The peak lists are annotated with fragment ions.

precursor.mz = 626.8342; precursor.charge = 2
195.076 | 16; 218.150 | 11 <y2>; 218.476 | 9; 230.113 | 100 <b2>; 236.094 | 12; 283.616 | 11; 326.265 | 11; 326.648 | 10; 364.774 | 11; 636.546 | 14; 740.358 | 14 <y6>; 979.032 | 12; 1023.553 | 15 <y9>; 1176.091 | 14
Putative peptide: TQLAVLDYMAK
Probability: 0.90
Alternative assignments: none
Formula: C56H93N13O17S | Theoretical neutral mass: 1251.6533 Da | Share of listed intensity explained: 54% | From protein: BTB domain-containing protein (CELE_R10E4.1, Q21899) | Position in protein: 297-307

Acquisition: The sample is from Caenorhabditis elegans. Recorded for this sample: material: whole worm lysate, RNA bait pulldown; time: gravid adult; medium: NGM plates with E. coli HB101. Digestion was done with trypsin. Instrument used: Q Exactive. Peaks come from MaxQuant's processed lists, in which most multiply charged fragments are given as 1+.